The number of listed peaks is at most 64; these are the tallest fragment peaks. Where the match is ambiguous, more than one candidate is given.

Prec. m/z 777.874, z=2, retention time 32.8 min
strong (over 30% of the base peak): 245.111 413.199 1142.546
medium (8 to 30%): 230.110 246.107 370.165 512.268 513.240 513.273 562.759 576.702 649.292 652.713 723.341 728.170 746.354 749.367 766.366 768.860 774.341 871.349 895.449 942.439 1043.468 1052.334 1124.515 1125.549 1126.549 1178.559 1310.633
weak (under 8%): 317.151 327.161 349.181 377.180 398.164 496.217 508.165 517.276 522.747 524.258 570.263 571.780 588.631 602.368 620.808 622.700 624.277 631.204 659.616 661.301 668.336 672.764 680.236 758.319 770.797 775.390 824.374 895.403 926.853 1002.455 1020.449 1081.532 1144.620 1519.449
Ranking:
1. SAAFPGENPATVPAPE	0.99
Molecular formula: C69H103N17O24
Calculated mass: 1553.7362 Da
Explained intensity: 47%
From protein: Short chain dehydrogenase (CCNA_01728, A0A0H3C836)
Position in protein: 201-216
Taxon: Caulobacter vibrioides
Neutral mass: 1553.733 Da
Specificity: one end was not made by the enzyme
Fragment matches: 230.110: b3, 245.111: y2, 377.180: b4, 398.164: internal-PGEN, 413.199: y4, 512.268: y5, 513.240: b6-18, 768.860: p-18(2+), 774.341: b8, 895.449: y9, 942.439: b10, 1043.468: b11, 1081.532: y11, 1124.515: b12-18, 1142.546: b12, 1178.559: y12, 1310.633: b14

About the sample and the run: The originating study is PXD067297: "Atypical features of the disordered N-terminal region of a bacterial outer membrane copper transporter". Material from Caulobacter vibrioides NA1000 was analysed. Peptides were generated by digestion with trypsin. What were the spectra measured on? timsTOF Pro.